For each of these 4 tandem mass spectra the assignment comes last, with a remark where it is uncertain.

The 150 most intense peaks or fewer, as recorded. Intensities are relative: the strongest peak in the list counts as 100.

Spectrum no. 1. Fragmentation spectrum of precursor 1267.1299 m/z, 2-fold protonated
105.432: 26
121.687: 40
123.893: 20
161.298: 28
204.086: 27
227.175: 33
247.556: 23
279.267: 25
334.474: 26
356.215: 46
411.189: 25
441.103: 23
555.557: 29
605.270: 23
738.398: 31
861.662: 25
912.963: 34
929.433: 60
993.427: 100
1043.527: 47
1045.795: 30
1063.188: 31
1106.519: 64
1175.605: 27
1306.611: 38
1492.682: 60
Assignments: b2 227.175; b3 356.215; b7 738.398; y9 993.427; y10 1106.519; y12 1306.611; y14 1492.682
Sequence: IIEEGPVFGVDASIIN(deam)DM(ox)EAAAVR
Certainty: medium
Other contenders: -

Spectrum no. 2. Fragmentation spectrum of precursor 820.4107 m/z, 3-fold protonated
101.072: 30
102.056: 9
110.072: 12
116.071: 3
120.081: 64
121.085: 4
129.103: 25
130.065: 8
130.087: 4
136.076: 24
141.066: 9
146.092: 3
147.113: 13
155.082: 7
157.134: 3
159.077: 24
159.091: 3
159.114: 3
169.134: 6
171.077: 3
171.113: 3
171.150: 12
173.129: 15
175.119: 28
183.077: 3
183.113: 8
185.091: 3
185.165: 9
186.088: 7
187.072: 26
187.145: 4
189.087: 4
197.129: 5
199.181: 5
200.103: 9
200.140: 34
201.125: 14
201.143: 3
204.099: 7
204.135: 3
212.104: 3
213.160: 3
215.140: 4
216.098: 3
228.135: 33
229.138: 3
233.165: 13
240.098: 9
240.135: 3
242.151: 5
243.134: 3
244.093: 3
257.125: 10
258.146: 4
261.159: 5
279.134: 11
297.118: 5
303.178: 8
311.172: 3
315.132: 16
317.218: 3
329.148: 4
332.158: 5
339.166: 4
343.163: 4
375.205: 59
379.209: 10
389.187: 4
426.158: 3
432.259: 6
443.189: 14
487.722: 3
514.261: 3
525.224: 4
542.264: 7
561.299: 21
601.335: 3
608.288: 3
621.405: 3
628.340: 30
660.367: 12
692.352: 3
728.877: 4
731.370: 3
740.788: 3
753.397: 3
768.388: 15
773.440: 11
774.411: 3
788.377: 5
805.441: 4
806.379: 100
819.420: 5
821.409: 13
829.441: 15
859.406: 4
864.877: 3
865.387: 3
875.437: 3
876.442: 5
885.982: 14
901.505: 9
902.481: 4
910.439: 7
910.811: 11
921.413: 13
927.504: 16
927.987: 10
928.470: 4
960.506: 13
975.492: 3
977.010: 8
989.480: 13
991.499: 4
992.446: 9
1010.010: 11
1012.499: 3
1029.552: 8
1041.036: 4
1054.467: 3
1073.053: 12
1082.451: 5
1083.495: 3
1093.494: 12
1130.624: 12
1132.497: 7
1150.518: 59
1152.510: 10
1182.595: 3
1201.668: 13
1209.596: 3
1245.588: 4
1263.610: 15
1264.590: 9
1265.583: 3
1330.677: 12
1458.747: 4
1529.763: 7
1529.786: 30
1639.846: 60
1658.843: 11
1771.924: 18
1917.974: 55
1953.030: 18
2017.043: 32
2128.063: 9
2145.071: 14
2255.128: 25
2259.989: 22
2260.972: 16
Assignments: imm(Q) 101.072; imm(E) 102.056; a2 159.077; y1 175.119; b2 187.072; b3-18 297.118; b3 315.132; int AQE 329.148; int M(ox)LQ 389.187; b4-17 426.158; y3 432.259; b4 443.189; a5 514.261; b5-17 525.224; b5 542.264; y4 561.299; y10^2+ 601.335; y5 660.367; y6 773.440; y14^2+ 829.441; y15^2+ 885.982; y7 901.505; y8 1029.552; y18^2+ 1073.053; y9 1130.624; y10 1201.668; y11 1330.677; y12 1458.747; y13 1529.786; y14-18 1639.846; y16 1917.974; y17-64 1953.030; y17 2017.043; y18-17 2128.063; y18 2145.071; y19-18 2255.128
Sequence: N(deam)AQQVM(ox)LQAQEATQQLVEKER
Certainty: medium
Other contenders: NAQ(deam)QVM(ox)LQAQEATQQLVEKER (very low)

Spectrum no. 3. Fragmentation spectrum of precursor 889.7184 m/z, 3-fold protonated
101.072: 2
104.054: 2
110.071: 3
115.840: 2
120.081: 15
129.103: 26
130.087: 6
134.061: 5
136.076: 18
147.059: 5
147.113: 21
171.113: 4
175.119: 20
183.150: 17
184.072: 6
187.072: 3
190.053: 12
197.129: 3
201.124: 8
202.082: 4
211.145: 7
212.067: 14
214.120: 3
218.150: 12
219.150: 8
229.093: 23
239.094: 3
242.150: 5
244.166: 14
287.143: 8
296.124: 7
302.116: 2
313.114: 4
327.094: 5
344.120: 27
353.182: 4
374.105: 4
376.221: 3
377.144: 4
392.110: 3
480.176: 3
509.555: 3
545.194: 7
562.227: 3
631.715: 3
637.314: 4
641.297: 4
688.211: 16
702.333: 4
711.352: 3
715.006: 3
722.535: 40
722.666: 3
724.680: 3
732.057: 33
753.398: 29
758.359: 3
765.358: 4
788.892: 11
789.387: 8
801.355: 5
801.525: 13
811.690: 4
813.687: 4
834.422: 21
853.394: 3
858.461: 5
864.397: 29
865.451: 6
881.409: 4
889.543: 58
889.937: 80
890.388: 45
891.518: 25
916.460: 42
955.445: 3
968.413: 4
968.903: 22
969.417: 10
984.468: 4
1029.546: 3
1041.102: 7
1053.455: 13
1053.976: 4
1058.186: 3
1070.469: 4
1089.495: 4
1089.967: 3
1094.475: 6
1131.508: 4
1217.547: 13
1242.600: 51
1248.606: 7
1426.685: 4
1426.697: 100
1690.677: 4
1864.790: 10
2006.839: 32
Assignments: imm(H) 110.071; imm(F) 120.081; y1-18 129.103; y1-17 130.087; imm(Y) 136.076; y1 147.113; y2-17 201.124; b2-17 212.067; y2 218.150; b2 229.093; int AVA 242.150; b3-17 327.094; b3 344.120; y4 376.221; int NDF 377.144; b5-17 545.194; b5 562.227; y23^3+ 813.687; y18^2+ 968.413; y9-17 984.468; y20^2+ 1053.455; y12 1242.600; y17 1864.790; y19 2006.839
Sequence: NNDFAVAAC(cam)C(cam)GAC(pam)PGSHPDLYSAAK
Certainty: very low
Other contenders: -

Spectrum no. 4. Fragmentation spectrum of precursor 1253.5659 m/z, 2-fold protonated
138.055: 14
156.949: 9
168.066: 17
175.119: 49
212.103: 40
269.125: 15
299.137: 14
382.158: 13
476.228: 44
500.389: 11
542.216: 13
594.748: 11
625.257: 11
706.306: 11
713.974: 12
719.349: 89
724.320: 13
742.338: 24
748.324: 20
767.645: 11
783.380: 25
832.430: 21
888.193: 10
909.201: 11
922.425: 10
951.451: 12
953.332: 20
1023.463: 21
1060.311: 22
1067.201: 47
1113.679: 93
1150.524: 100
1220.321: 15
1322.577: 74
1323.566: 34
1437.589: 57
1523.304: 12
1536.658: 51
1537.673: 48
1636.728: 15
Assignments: y1 175.119; int PN 212.103; int GPN 269.125; int PNS 299.137; y3 476.228; b6 542.216; b7-18 625.257; y6 719.349; b8-18 724.320; b8 742.338; y7 832.430; b10-18 951.451; y10 1150.524; y12 1322.577; y13 1437.589; y14 1536.658; y14 13C 1537.673
Sequence: DAGPNSTVQVVDGN(deam)GC(cam)TLGSVWDR via the M+1 peak
Certainty: fairly high
Other contenders: -

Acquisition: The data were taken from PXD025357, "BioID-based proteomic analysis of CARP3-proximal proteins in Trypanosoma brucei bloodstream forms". Organism: Trypanosoma brucei. Cleaved with trypsin. The experiment used Q Exactive as its mass spectrometer. The software merged each recognised isotope cluster into one peak at charge 1.